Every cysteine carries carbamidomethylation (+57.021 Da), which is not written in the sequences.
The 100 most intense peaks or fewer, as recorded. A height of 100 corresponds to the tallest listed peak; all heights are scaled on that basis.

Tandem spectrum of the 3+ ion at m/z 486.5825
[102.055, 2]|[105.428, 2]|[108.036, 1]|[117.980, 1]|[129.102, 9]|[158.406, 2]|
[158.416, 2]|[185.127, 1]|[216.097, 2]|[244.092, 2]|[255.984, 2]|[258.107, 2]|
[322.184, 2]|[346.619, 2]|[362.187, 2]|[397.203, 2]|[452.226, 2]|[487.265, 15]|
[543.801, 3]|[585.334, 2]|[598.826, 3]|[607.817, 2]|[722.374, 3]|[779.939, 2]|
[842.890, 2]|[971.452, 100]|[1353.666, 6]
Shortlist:
- NEQSQAKSPEALR	90%
Modifications: none; Error: -0.9 ppm; Matched intensity: 9%; Cleavages seen: 3 of 12; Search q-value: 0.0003; Species: Escherichia coli; Residues whose order the peaks leave open: N1-E2, S4-S8, P9-R13
What each peak is: 543.801 is y10^2, 598.826 is y11-H2O^2, 585.334 is y5, 102.055 is imm(E), 607.817 is y11^2, 244.092 is b2, 216.097 is a2

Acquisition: Sample source (organism): Escherichia coli. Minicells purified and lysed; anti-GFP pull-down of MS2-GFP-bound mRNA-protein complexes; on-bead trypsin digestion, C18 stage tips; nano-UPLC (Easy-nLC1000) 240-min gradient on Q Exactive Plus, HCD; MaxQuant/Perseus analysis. Recorded for this sample: strain: chi1488 (minicell-producing); material: minicells (cell poles); extract: anti-GFP pull-down of MS2-GFP-bound RNA, on-bead tryptic digest. Digestion enzyme: trypsin. The measurements were made on Q Exactive Plus. These are deconvoluted peaks, so an ion of higher charge, the precursor included, can appear at its 1+ m/z.